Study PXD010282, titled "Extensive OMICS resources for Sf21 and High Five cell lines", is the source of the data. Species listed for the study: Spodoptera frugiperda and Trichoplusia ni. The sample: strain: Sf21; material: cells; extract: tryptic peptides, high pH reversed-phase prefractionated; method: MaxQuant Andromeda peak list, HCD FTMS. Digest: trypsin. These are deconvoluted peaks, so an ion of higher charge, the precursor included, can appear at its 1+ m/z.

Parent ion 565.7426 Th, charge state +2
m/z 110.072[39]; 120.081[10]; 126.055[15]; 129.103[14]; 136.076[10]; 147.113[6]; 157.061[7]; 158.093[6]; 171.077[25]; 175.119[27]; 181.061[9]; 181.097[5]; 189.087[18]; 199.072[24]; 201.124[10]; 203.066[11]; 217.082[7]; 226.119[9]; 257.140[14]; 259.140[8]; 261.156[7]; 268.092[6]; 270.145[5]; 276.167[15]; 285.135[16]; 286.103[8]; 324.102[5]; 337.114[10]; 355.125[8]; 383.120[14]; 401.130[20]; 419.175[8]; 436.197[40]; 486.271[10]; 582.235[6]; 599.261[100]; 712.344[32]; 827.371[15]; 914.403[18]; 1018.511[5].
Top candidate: ESSDIYC(+57.02)TR
Confidence: about even, 50%
Next best: ESSDLYC(+57.02)TR - about even, 50%
These differ only by I and L, which have the same mass.
Peaks accounted for (best match): immonium Y = 136.08, y1-NH3 = 158.09, y1 = 175.12, a2 = 189.09, b2-H2O = 199.07, int SD = 203.07, b2 = 217.08, y2-NH3 = 259.14, y2 = 276.17, b3-H2O = 286.10, int YC(+57.02) = 324.10, b4-H2O = 401.13, y3-NH3 = 419.18, y3 = 436.20, y4-NH3 = 582.24, y4 = 599.26, y5 = 712.34, y6 = 827.37, y7 = 914.40